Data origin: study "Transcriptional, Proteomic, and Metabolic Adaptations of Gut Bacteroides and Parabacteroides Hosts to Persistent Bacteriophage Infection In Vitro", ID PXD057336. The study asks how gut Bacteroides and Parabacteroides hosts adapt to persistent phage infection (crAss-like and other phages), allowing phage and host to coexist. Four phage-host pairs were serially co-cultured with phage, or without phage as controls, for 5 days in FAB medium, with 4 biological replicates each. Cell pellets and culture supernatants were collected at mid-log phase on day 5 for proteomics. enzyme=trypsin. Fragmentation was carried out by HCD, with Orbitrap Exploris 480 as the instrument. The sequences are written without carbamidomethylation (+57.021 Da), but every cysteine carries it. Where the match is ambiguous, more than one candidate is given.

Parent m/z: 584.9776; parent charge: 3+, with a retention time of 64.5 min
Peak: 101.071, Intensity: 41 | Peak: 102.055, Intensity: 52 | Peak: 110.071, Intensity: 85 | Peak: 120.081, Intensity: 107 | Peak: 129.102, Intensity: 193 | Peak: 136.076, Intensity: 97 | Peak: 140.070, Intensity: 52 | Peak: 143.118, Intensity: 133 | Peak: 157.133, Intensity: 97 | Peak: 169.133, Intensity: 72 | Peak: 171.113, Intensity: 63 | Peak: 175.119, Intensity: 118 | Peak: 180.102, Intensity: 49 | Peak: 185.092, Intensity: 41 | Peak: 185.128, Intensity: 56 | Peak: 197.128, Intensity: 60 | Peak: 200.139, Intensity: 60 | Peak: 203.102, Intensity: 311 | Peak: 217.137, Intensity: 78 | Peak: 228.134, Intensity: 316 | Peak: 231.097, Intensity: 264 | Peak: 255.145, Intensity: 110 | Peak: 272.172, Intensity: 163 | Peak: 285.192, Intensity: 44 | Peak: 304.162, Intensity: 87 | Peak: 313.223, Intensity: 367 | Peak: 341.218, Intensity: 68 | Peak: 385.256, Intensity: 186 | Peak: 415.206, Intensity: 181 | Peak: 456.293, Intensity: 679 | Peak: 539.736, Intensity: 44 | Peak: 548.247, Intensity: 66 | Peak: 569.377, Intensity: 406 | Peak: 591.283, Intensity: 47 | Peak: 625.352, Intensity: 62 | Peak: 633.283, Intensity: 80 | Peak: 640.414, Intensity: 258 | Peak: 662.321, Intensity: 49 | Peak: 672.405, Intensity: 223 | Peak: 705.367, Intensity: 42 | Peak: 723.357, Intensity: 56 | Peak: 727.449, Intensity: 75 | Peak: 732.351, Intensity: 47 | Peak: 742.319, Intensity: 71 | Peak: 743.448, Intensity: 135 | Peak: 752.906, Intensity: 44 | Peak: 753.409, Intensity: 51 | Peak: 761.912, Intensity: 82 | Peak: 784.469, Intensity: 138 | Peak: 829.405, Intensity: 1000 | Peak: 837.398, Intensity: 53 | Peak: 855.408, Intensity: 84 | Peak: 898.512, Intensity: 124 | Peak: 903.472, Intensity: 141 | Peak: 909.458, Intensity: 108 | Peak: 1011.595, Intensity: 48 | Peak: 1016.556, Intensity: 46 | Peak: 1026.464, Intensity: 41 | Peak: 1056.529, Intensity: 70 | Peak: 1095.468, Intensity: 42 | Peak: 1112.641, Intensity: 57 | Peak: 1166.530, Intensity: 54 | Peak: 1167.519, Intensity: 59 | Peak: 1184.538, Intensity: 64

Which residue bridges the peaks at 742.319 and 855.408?
gap=113.089; residue=leucine or isoleucine (L/I); residue mass=113.084

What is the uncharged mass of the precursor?
Evaluating 3 × (m/z − 1.00728) gives 1751.911 Da.

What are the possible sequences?
TELCHTLNGSALALPR
ID confidence: probable

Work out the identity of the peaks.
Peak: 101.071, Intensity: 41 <none> | Peak: 102.055, Intensity: 52 <immonium E> | Peak: 110.071, Intensity: 85 <immonium H> | Peak: 120.081, Intensity: 107 <none> | Peak: 129.102, Intensity: 193 <none> | Peak: 136.076, Intensity: 97 <none> | Peak: 140.070, Intensity: 52 <none> | Peak: 143.118, Intensity: 133 <none> | Peak: 157.133, Intensity: 97 <int AL-28> | Peak: 169.133, Intensity: 72 <none> | Peak: 171.113, Intensity: 63 <none> | Peak: 175.119, Intensity: 118 <y1> | Peak: 180.102, Intensity: 49 <none> | Peak: 185.092, Intensity: 41 <none> | Peak: 185.128, Intensity: 56 <int AL> | Peak: 197.128, Intensity: 60 <none> | Peak: 200.139, Intensity: 60 <none> | Peak: 203.102, Intensity: 311 <a2> | Peak: 217.137, Intensity: 78 <none> | Peak: 228.134, Intensity: 316 <none> | Peak: 231.097, Intensity: 264 <b2> | Peak: 255.145, Intensity: 110 <y2-17> | Peak: 272.172, Intensity: 163 <y2> | Peak: 285.192, Intensity: 44 <y5^2> | Peak: 304.162, Intensity: 87 <none> | Peak: 313.223, Intensity: 367 <none> | Peak: 341.218, Intensity: 68 <none> | Peak: 385.256, Intensity: 186 <y3> | Peak: 415.206, Intensity: 181 <none> | Peak: 456.293, Intensity: 679 <y4> | Peak: 539.736, Intensity: 44 <none> | Peak: 548.247, Intensity: 66 <b10-18^2> | Peak: 569.377, Intensity: 406 <y5> | Peak: 591.283, Intensity: 47 <none> | Peak: 625.352, Intensity: 62 <y12^2> | Peak: 633.283, Intensity: 80 <none> | Peak: 640.414, Intensity: 258 <y6> | Peak: 662.321, Intensity: 49 <none> | Peak: 672.405, Intensity: 223 <none> | Peak: 705.367, Intensity: 42 <y13^2> | Peak: 723.357, Intensity: 56 <none> | Peak: 727.449, Intensity: 75 <y7> | Peak: 732.351, Intensity: 47 <none> | Peak: 742.319, Intensity: 71 <b6> | Peak: 743.448, Intensity: 135 <none> | Peak: 752.906, Intensity: 44 <y14-18^2> | Peak: 753.409, Intensity: 51 <y14-18^2 13C> | Peak: 761.912, Intensity: 82 <y14^2> | Peak: 784.469, Intensity: 138 <y8> | Peak: 829.405, Intensity: 1000 <none> | Peak: 837.398, Intensity: 53 <b7-18> | Peak: 855.408, Intensity: 84 <b7> | Peak: 898.512, Intensity: 124 <y9> | Peak: 903.472, Intensity: 141 <none> | Peak: 909.458, Intensity: 108 <none> | Peak: 1011.595, Intensity: 48 <y10> | Peak: 1016.556, Intensity: 46 <none> | Peak: 1026.464, Intensity: 41 <b9> | Peak: 1056.529, Intensity: 70 <none> | Peak: 1095.468, Intensity: 42 <none> | Peak: 1112.641, Intensity: 57 <y11> | Peak: 1166.530, Intensity: 54 <b11-18> | Peak: 1167.519, Intensity: 59 <b11-17> | Peak: 1184.538, Intensity: 64 <b11>
Likely interfering peptide: IGGIPVVDDER (2+), giving 171.113 = b2 | 228.134 = b3 | 304.162 = y2 | 341.218 = b4 | 633.283 = y5 | 732.351 = y6 | 829.405 = y7 | 1056.529 = y10